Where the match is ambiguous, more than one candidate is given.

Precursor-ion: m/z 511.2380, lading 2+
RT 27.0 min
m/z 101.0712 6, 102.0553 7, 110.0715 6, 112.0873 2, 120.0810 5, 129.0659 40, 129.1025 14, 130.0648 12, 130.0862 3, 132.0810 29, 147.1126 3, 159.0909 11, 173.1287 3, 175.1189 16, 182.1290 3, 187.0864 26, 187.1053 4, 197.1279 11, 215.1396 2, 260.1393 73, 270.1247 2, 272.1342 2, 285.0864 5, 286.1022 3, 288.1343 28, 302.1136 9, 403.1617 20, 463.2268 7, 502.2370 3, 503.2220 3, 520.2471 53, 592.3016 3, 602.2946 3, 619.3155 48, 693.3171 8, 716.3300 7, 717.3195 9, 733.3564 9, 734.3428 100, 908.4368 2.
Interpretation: TWN(+0.98)VGSSNR
Match confidence: firm, 99%
Alternatives: none found
Modifications: deamidation on N3; Chemical formula: C42H64N14O16; Calculated mass: 1020.4625 Da; Cleavages seen: 5 of 8; Observed mass: 1020.461 Da
Fragment assignments:
y1 175.1189
y4 463.2268
y5 520.2471
y6 619.3155
y7 734.3428
b2 288.1343
b3 403.1617
y2-NH3 272.1342
y5-NH3 503.2220
y6-NH3 602.2946
y7-H2O 716.3300
y7-NH3 717.3195
b2-H2O 270.1247
a2 260.1393
WN(+0.98) internal 302.1136
immonium R-NH3 112.0873
immonium W 159.0909

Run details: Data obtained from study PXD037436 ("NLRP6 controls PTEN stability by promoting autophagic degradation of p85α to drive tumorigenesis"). Biological source: Homo sapiens. The study examines how NLRP6 regulates PTEN stability through autophagic degradation of p85α. NLRP6-neighbouring proteins were identified by APEX2 proximity labelling with streptavidin enrichment. Ubiquitination of p85α was detected by anti-Flag immunoprecipitation of Flag-tagged p85α followed by GeLC-MS/MS. The single run provided is the p85α ubiquitination analysis. Recorded for this sample: treatment: Flag-p85α plasmid transfection; extract: anti-Flag immunoprecipitation, SDS-PAGE in-gel digest. Digestion: trypsin. The measurements used Q Exactive as the mass spectrometer and HCD for fragmentation.